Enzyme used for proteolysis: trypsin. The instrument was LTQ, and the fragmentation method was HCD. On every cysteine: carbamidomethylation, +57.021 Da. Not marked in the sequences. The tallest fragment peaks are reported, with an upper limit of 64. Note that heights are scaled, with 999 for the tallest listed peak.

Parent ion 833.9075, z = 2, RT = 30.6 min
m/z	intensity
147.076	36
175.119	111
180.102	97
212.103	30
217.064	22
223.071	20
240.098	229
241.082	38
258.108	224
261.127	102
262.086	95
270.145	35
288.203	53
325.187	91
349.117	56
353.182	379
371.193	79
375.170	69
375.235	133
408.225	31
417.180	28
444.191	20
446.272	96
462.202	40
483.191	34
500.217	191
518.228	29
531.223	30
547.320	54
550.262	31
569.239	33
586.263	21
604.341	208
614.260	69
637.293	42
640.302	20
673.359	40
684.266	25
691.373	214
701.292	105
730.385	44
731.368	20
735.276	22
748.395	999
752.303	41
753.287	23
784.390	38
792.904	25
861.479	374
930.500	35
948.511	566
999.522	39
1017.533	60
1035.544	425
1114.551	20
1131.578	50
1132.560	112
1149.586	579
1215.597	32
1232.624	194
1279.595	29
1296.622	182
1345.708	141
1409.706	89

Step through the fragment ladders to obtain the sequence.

For the precursor at m/z 833.9075 in charge state 2+, the neutral mass is 1665.800 Da.

y series, C-terminal end first, starting from the mass of water plus a proton (19.018):
y1 175.119: +156.101 = R
y2 288.203: +113.084 = L/I
y3 375.235: +87.032 = S
y4 446.272: +71.037 = A
y5 547.320: +101.048 = T
y6 604.341: +57.021 = G
y7 691.373: +87.032 = S
y8 748.395: +57.022 = G
y9 861.479: +113.084 = L/I
y10 948.511: +87.032 = S
y11 1035.544: +87.033 = S
y12 1149.586: +114.042 = N
y13 1296.622: +147.036 = M(+15.99)
y14 1409.706: +113.084 = L/I
From the last y ion up to MH+: 257.10 = a mass that would fit A + W, or C(+57.02) + P, or E + Q

b ions in order from the N-terminus, measured from a proton (1.007):
b2 258.108: +257.101 = a mass that would fit A + W, or C(+57.02) + P, or E + Q
b3 371.193: +113.085 = L/I
b4 518.228: +147.035 = M(+15.99)

So far the sequence reads {257.101}LM[+15.9949]NSSLGSGTASLR, with masses in place of the unread parts. Read L as L or I.

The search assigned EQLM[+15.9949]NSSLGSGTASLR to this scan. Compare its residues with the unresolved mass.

257.101 Da is EQ, whose residues add up to 257.101.
Whole peptide: calculated 1665.799 Da, measured 1665.800.

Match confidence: firm, 99%
Explained peaks:
175.119: y1
288.203: y2
375.235: y3
446.272: y4
547.320: y5
604.341: y6
691.373: y7
748.395: y8
861.479: y9
948.511: y10
1035.544: y11
1149.586: y12
1296.622: y13
1409.706: y14
258.108: b2
371.193: b3
518.228: b4
673.359: y7-H2O
730.385: y8-H2O
731.368: y8-NH3
930.500: y10-H2O
1017.533: y11-H2O
1131.578: y12-H2O
1132.560: y12-NH3
1232.624: y13-CH4SO
1279.595: y13-NH3
640.302: y13-NH3²⁺
1345.708: y14-CH4SO
240.098: b2-H2O
241.082: b2-NH3
353.182: b3-H2O
500.217: b4-H2O
614.260: b5-H2O
701.292: b6-H2O
261.127: LM[+15.9949] internal
262.086: M[+15.9949]N internal
349.117: M[+15.9949]NS internal
375.170: LM[+15.9949]N internal
462.202: LM[+15.9949]NS internal